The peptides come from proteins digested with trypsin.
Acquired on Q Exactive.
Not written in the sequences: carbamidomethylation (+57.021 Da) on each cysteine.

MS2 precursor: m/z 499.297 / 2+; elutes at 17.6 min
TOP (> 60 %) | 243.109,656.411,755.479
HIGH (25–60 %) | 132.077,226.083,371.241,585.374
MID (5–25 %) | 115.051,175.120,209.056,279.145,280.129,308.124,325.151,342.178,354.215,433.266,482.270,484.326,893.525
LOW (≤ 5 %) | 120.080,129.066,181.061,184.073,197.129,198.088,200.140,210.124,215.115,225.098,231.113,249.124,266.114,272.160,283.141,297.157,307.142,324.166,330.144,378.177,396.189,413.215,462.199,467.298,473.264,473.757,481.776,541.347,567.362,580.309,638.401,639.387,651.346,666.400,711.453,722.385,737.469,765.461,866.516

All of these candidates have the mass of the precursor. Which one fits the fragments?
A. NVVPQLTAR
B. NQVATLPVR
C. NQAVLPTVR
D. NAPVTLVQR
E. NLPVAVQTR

Answer: B
b and y ions matched: 1 for A, 9 for B, 5 for C, 2 for D and 1 for E.

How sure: very strong
Interpreted peaks:
  175.120 y1
  197.129 internal PV
  215.115 a2
  225.098 b2-H2O
  226.083 b2-NH3
  243.109 b2
  272.160 internal VAT
  324.166 b3-H2O
  325.151 b3-NH3
  342.178 b3
  354.215 y3-NH3
  371.241 y3
  396.189 b4-NH3
  413.215 b4
  433.266 y8-H2O++
  467.298 y4-NH3
  484.326 y4
  567.362 y5-H2O
  585.374 y5
  638.401 y6-H2O
  639.387 y6-NH3
  656.411 y6
  737.469 y7-H2O
  755.479 y7
  866.516 y8-NH3